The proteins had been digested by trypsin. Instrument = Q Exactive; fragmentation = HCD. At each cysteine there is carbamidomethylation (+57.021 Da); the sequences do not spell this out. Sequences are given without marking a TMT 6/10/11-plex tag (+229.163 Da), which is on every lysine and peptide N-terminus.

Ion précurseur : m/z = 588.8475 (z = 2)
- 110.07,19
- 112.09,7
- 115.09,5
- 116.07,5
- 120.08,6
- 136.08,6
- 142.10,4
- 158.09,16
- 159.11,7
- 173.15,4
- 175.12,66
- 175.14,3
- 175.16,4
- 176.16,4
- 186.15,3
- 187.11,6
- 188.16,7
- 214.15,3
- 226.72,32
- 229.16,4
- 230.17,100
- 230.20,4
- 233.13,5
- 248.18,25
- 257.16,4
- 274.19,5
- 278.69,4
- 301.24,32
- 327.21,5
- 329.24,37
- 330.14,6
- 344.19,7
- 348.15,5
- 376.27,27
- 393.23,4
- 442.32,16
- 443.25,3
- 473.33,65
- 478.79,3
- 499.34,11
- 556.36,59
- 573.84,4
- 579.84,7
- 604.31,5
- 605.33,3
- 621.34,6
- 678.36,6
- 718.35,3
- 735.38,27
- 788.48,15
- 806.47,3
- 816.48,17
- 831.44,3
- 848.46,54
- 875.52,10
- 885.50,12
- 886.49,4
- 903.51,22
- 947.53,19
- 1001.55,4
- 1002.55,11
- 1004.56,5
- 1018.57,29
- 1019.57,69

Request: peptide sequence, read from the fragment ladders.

The neutral mass is 1175.680 Da for the 2+ precursor at m/z 588.8475.

y ladder (C-terminus first), start = water + proton (19.018):
y1 175.12: +156.10 = R
y2 274.19: +99.07 = V
y ion 621.34: +347.15 = a gap (residues unknown)
y ion 678.36: +57.02 = G
y ion 735.38: +57.02 = G
y ion 848.46: +113.08 = L/I
End of the y ladder to MH+: 328.23 = V with the terminal +229.16

b ions: N-terminus first, starting mass one proton (1.007):
b1 329.24: +328.23 = V with the terminal +229.16
b2 442.32: +113.08 = L/I
b3 499.34: +57.02 = G
b4 556.36: +57.02 = G
b6 816.48: +260.12 = tentatively L/I + M(+15.99), or P + Y, order unknown
b7 903.51: +87.03 = S
Gap from the last b ion to MH+ - H2O: 255.17 = tentatively R + V, order unknown

These steps get as far as VLGG[gap 260.12]SVR, leaving the gaps open. I and L are not distinguished.

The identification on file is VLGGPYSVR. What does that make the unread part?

Gap 260.12 -> PY (260.116)
Peptide mass: 1175.687 Da (calculated).

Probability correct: 99%
Peak labels: y1 175.12, y2 274.19, y5 621.34, y6 678.36, y7 735.38, y8 848.46, b1 329.24, b2 442.32, b3 499.34, b4 556.36, b6 816.48, b7 903.51, y1-17 158.09, y2-17 257.16, y3-17 344.19, y5-17 604.31, y7-17 718.35, y8-17 831.44, b7-18 885.50, a1 301.24, a6 788.48, a7 875.52, p-18^2+ 579.84, int(SV-28) 159.11, int(SV) 187.11, int(PYS-18) 330.14, int(PYS) 348.15, immonium R-17 112.09, immonium Y 136.08, tag ion 230.17, b7-18 isotope 886.49